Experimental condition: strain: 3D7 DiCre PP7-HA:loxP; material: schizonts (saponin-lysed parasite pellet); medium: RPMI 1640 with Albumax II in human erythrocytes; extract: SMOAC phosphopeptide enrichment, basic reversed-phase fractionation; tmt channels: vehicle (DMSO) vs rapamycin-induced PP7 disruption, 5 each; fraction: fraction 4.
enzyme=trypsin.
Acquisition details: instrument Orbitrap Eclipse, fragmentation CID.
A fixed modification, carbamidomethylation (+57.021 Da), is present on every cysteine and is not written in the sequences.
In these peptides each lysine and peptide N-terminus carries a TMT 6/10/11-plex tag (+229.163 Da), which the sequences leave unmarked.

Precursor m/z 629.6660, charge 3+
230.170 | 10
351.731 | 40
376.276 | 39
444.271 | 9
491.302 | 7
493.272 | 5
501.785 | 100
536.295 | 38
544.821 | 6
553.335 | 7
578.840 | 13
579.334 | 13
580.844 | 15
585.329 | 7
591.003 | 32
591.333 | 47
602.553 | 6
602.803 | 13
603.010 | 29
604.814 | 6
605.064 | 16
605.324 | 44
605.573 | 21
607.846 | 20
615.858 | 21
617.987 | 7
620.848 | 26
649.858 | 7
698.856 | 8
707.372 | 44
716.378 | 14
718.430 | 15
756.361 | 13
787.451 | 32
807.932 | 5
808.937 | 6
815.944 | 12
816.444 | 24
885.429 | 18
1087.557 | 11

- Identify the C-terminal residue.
  K (lysine).

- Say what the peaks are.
  - y1 +K, 376.276
- y2 +D, 491.302
- y4 +IN, 718.430
- y5 +S(ph), 885.429
- b2++ +KD, 351.731
- b4++ +AN, 444.271
- b5++ +D, 501.785
- b9++, 756.361
- y5-H3PO4, 787.451
- y8-H3PO4, 1087.557
- b5-NH3++, 493.272
- b6-H3PO4++, 536.295
- b8-H3PO4++, 649.858
- b9-H3PO4++, 707.372
- intact tag, 230.170

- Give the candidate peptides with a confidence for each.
  KDANDS(ph)INDK (confidence 0.99)

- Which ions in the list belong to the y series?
  y1, y2, y4 and y5.

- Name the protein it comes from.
  RNA helicase (PF3D7_0527900, A0A5K1K8X8), residues 69 to 78.

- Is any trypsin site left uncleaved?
  1, namely after K1.